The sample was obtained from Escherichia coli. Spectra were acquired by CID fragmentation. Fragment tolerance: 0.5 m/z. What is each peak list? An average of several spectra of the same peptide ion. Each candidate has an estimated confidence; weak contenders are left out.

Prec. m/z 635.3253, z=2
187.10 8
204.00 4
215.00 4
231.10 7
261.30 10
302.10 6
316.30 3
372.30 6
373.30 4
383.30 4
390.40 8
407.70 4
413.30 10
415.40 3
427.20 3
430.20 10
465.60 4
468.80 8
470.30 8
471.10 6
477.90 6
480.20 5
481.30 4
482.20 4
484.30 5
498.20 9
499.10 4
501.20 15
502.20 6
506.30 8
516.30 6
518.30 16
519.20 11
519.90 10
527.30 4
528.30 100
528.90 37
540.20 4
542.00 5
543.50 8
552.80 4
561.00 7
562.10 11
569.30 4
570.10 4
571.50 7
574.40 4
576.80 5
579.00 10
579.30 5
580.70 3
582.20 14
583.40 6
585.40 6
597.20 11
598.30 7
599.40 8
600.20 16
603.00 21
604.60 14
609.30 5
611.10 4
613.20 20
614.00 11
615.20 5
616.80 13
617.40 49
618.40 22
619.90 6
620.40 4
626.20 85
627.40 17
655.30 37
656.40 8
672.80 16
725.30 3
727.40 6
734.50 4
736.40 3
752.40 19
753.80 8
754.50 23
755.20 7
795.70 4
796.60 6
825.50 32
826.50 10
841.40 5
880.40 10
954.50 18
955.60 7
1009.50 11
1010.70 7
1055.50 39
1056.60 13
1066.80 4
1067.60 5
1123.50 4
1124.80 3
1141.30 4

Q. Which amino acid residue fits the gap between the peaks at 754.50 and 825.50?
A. Here the gap is 71.00, a match for alanine (A) with its residue mass of 71.04.

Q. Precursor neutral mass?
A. Subtract 1.00728 from the m/z and multiply the result by 2: 1268.636 Da.

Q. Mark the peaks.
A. 261.30 -> y3; 518.30 -> y5; 655.30 -> y6; 754.50 -> y7; 825.50 -> y8; 413.30 -> y8^2; 954.50 -> y9; 1055.50 -> y10; 528.30 -> y10^2; 316.30 -> b3; 516.30 -> b5; 752.40 -> b7; 880.40 -> b8; 1009.50 -> b9; 1123.50 -> b11; 372.30 -> y4-H2O; 501.20 -> y5-NH3; 736.40 -> y7-H2O; 427.20 -> b4-H2O; 498.20 -> b5-H2O; 734.50 -> b7-H2O; 187.10 -> a2 or y2-NH3; 626.20 -> precursor-H2O^2; 499.10 -> b5-H2O 13C; 502.20 -> y5-NH3 13C; 656.40 -> y6 13C; 826.50 -> y8 13C; 955.60 -> y9 13C; 1056.60 -> y10 13C

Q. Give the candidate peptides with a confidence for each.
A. TITEAVHQEGGK
Conf.: near certain, 99%
Not ruled out: none

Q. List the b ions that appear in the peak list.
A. b3, b5, b7, b8, b9 and b11.

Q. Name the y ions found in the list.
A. y3, y5, y6, y7, y8, y9 and y10.

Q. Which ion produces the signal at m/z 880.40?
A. m/z 880.40 corresponds to b8, i.e. the first 8 residues (TITEAVHQ), charge 1+.